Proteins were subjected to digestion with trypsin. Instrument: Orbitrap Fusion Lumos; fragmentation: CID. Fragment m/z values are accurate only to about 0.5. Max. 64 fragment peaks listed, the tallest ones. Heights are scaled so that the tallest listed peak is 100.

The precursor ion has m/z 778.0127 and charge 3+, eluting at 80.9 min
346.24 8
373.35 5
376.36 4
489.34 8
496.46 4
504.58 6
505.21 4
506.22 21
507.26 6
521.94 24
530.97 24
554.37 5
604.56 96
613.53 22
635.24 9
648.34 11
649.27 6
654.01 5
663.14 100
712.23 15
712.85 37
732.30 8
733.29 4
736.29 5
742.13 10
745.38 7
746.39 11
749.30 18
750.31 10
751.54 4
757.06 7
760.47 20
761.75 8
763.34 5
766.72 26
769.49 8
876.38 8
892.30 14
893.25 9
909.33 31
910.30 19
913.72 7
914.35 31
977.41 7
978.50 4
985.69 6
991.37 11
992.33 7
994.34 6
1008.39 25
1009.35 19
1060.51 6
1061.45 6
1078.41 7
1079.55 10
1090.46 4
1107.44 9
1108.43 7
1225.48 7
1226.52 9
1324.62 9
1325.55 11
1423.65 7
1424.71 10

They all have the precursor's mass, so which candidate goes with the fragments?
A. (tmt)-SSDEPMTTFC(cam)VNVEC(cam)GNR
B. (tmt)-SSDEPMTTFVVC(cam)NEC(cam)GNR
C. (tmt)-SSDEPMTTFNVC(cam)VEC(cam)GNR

(tmt)-SSDEPMTTFVVC(cam)NEC(cam)GNR, listed as B.

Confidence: almost certain
Assignments: y3 = 346.24; y4 = 506.22; y5 = 635.24; y6 = 749.30; y7 = 909.33; y8 = 1008.39; y9 = 1107.44; y9++ = 554.37; b4 = 648.34; b5 = 745.38; b6 = 876.38; b7 = 977.41; b7++ = 489.34; b8 = 1078.41; b9 = 1225.48; b9++ = 613.53; b10 = 1324.62; b10++ = 663.14; b11 = 1423.65; b11++ = 712.85; b14++ = 914.35; b17++ = 1079.55; y6-NH3 = 732.30; y7-NH3 = 892.30; y8-NH3 = 991.37; y9-NH3 = 1090.46; b8-H2O = 1060.51; b9-H2O++ = 604.56; b10-H2O++ = 654.01; a2 = 376.36; y4 isotope = 507.26; b4 isotope = 649.27; y6-NH3 isotope = 733.29; y6 isotope = 750.31; y7-NH3 isotope = 893.25; y7 isotope = 910.30; b7 isotope = 978.50; y8-NH3 isotope = 992.33; y8 isotope = 1009.35; y9 isotope = 1108.43